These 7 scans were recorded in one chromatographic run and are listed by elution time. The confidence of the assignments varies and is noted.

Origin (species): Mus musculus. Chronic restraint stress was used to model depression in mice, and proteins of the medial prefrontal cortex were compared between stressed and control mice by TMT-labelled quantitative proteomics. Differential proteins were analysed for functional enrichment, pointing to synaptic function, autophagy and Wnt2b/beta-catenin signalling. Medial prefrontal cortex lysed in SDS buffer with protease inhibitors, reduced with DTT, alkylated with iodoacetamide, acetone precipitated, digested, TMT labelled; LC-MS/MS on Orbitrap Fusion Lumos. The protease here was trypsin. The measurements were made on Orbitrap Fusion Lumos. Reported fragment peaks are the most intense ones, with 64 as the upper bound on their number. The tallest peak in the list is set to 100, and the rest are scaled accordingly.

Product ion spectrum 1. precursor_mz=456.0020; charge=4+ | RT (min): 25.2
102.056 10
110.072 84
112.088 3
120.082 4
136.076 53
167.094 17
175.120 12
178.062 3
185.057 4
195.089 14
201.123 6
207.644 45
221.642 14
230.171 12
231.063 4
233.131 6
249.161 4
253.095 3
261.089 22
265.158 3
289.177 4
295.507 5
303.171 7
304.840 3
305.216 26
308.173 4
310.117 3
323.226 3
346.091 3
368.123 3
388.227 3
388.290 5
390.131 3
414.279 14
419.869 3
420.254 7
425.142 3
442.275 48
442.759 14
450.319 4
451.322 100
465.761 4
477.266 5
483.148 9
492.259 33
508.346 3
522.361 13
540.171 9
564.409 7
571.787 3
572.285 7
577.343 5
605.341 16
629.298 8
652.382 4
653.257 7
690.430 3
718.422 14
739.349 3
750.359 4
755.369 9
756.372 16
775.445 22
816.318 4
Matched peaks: nothing assigned
Candidates: unassigned

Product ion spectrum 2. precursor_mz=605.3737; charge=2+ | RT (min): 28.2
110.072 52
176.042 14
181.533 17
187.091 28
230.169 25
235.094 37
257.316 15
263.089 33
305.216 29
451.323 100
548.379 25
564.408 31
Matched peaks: nothing assigned
Candidates: none found

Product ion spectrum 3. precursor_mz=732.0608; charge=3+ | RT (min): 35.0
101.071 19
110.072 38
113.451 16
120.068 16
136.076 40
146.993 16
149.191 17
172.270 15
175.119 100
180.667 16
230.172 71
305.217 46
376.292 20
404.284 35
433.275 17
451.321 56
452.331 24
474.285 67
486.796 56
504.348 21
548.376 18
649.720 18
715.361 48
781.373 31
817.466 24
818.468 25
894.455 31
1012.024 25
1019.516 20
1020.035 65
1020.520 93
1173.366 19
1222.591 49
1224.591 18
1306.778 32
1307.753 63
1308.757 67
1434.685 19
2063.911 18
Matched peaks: nothing assigned
Candidates: no confident match

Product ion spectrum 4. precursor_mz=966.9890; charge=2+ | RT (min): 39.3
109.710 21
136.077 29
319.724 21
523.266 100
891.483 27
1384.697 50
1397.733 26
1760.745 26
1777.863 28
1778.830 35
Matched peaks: 523.266 -> y4, 1384.697 -> y13, 891.483 -> b6, 136.077 -> imm. Y
Candidates:
- [+304.2071]-EDGLTAVAAYDYQGR	0.60

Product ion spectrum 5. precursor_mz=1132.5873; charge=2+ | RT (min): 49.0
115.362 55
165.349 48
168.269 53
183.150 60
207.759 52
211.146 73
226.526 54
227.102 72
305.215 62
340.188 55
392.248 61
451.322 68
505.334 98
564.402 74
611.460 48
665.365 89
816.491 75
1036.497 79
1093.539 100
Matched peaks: nothing assigned
Candidates: unknown

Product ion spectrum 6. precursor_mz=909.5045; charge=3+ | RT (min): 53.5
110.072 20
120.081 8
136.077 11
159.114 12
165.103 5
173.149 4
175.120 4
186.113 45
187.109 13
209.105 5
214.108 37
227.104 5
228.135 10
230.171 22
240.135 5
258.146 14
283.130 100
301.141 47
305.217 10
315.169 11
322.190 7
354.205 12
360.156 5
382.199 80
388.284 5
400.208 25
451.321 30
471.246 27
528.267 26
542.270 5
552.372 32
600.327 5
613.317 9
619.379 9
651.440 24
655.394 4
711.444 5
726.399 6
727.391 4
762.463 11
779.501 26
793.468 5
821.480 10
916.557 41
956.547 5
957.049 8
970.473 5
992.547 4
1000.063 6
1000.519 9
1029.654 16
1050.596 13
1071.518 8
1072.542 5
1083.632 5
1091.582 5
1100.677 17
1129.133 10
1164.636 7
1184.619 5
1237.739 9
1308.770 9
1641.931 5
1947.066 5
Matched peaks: nothing assigned
Candidates: no reliable match

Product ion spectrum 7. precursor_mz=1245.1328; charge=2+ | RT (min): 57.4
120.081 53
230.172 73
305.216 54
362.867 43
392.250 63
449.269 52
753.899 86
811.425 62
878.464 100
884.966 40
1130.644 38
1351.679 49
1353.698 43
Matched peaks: nothing assigned
Candidates: unidentified